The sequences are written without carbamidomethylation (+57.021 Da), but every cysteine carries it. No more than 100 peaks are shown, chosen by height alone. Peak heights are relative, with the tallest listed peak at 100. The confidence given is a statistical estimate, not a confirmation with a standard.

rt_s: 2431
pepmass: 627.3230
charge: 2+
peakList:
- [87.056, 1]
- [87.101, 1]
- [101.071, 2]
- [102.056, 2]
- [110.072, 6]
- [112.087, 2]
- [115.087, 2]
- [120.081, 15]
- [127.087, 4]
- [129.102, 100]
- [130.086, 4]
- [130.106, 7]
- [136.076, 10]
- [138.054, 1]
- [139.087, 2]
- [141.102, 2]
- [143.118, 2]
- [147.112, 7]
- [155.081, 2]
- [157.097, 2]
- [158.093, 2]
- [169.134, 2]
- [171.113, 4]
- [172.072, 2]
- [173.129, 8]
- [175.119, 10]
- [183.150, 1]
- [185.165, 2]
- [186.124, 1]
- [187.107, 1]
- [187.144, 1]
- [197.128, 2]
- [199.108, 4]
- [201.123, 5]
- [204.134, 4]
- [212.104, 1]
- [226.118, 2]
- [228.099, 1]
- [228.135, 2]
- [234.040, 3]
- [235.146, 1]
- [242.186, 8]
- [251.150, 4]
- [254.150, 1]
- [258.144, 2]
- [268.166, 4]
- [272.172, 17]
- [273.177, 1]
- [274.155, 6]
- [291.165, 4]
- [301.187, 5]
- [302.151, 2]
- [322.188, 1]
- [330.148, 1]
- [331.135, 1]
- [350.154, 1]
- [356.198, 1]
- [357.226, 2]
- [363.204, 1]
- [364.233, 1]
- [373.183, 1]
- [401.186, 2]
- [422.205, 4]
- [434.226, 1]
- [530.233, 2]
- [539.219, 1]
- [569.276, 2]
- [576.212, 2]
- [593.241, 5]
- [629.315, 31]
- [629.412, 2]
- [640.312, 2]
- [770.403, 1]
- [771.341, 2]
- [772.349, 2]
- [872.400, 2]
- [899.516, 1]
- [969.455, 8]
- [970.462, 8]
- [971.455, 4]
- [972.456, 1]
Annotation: a1+ 129.102, immonium F 120.081, y9+ 13C 970.462, y9+ 969.455, y1+ 147.112, a1+ 13C 130.106, y1-NH3+ 130.086, y3+ 291.165, internal PT 199.108, y2+ 204.134, b2-NH3+ 268.166, y4+ 422.205, internal PT-CO 171.113, internal PTMA 401.186, y8+ 872.400, y5+ 569.276, y6+ 640.312, b1+ 157.097, y2-NH3+ 187.107, internal MAF 350.154, y2-H2O+ 186.124, internal PTM 330.148, b3-H2O+ 364.233
Candidates:
- (carb)-LKPTMAFMSGK (near certain)
Modifications: carbamylation on the N-terminus
Molecular formula: C55H92N14O15S2
Mass error: +0.5 ppm
Intensity explained: 50%
Protein: Hydroxysteroid dehydrogenase-like protein 2 (HSDL2, Q6YN16)
Position in protein: 384-394
Protein's organism: Homo sapiens
Neutral mass: 1252.631 Da
Order not fixed by the main ion series: T4-M5

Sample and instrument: Sample source (organism): Homo sapiens. The sample: material: lung tissue; clinical group: lung squamous cell carcinoma tumor; method: label-free LC-MS/MS, Q Exactive, basic reversed-phase fractionation; fraction: bRPLC fraction 03. enzyme=trypsin. Fragmentation type: HCD.